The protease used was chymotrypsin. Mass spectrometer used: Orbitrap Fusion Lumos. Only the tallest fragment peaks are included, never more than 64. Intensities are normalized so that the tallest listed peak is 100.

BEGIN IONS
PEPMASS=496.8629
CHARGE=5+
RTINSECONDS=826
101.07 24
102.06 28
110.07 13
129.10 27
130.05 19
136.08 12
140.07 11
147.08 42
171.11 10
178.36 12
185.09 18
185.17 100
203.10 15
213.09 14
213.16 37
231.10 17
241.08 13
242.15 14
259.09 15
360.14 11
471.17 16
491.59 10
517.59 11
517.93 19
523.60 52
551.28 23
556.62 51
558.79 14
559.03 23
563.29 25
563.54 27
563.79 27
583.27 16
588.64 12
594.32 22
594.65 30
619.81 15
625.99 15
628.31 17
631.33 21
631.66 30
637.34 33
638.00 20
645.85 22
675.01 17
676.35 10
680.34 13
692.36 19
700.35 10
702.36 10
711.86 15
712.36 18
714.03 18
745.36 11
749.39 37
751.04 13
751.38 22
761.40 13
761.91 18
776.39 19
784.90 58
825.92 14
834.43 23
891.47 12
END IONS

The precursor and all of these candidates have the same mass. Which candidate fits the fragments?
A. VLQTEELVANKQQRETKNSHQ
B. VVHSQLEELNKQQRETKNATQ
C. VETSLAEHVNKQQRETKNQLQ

A fits best. Matched b and y ions per candidate: 14 for A, 3 for B and 1 for C.

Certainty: 0.99
Annotated peaks:
| m/z | ion |
|---|---|
| 147.08 | y1 |
| 628.31 | y10 2+ |
| 692.36 | y11 2+ |
| 749.39 | y12 2+ |
| 784.90 | y13 2+ |
| 523.60 | y13 3+ |
| 834.43 | y14 2+ |
| 556.62 | y14 3+ |
| 594.32 | y15 3+ |
| 637.34 | y16 3+ |
| 680.34 | y17 3+ |
| 714.03 | y18 3+ |
| 213.16 | b2 |
| 700.35 | b6 |
| 130.05 | y1-NH3 |
| 619.81 | y10-NH3 2+ |
| 776.39 | y13-NH3 2+ |
| 825.92 | y14-NH3 2+ |
| 185.17 | a2 |
| 171.11 | internal VA |
| 203.10 | internal TE-CO |
| 213.09 | internal TE-H2O |
| 231.10 | internal TE |
| 241.08 | internal EE-H2O |
| 242.15 | internal LQ |
| 259.09 | internal EE |
| 360.14 | internal TEE |
| 101.07 | imm. Q |
| 102.06 | imm. E |
| 110.07 | imm. H |
| 594.65 | y15 3+ iso1 |